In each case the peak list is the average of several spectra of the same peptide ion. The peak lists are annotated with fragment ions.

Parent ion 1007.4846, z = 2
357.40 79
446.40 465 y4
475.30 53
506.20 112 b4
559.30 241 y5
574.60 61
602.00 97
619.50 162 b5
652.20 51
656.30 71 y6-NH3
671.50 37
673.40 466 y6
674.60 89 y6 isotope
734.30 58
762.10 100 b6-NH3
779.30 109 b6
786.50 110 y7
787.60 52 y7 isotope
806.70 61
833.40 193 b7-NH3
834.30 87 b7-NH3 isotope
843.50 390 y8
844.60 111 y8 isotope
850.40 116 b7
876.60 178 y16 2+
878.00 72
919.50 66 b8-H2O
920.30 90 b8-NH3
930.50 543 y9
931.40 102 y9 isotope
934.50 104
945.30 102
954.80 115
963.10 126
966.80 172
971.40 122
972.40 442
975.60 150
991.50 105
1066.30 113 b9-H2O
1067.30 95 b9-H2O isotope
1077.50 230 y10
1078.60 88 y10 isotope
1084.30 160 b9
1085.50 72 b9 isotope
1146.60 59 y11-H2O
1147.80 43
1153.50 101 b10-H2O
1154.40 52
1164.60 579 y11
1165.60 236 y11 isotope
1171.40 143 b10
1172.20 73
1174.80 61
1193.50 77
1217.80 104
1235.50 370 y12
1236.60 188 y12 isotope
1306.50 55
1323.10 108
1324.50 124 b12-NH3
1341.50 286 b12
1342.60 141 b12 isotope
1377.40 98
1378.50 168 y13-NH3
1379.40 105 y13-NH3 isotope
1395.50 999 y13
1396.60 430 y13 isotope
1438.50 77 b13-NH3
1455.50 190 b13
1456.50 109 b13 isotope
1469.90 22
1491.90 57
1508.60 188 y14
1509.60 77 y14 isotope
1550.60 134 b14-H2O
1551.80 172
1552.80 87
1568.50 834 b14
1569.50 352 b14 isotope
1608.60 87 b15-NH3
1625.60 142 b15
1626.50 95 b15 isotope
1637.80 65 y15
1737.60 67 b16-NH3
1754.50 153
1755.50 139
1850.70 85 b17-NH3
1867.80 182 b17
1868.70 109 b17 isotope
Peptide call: VYNEIC[Carbamidomethyl]ASM[Oxidation]SGLNIGELK
Estimated probability: 99%
Could also be: n/a
Modified residues: carbamidomethylation on C6 and oxidation on M9
Calculated mass: 2012.9547 Da
Matched intensity: 77%
Backbone bonds with an ion: 15 of 17
Protein match: Phenylalanine--tRNA ligase alpha subunit (frs2, O42870)
Location: 81-98

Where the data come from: Origin (species): Schizosaccharomyces pombe. Fragmentation: CID. MS2 resolution: low (0.5 m/z tolerance).